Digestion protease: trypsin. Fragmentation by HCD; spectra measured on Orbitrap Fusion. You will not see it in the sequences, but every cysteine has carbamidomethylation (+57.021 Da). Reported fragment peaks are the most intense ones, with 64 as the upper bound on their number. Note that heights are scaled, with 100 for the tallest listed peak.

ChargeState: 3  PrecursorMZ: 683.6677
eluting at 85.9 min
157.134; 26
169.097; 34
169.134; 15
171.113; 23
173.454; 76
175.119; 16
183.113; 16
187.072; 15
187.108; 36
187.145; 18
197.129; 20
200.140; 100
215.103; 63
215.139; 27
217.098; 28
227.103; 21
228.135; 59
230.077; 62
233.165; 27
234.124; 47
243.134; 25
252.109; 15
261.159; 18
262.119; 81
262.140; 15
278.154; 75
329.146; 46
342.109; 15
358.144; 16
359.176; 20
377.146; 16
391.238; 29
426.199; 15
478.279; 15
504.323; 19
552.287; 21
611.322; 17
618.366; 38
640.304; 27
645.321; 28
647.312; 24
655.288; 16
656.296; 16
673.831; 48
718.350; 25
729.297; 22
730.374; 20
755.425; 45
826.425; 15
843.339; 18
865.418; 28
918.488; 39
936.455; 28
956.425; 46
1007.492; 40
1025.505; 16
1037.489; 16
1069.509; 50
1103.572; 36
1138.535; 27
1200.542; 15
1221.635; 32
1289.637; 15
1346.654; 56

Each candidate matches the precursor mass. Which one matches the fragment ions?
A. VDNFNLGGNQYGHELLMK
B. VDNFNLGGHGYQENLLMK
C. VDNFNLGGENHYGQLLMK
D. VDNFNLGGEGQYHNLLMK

The answer is D, VDNFNLGGEGQYHNLLMK.

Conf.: 0.99
Assigned peaks: 187.108 a2+, 215.103 b2+, 228.135 internal LGG, 278.154 y2+, 329.146 b3+, 377.146 internal DNF, 391.238 y3+, 478.279 internal HNLL, 504.323 y4+, 552.287 y9++, 618.366 y5+, 645.321 y11++, 673.831 y12++, 730.374 y13++, 755.425 y6+, 918.488 y7+, 1103.572 y9+, 1289.637 y11+, 1346.654 y12+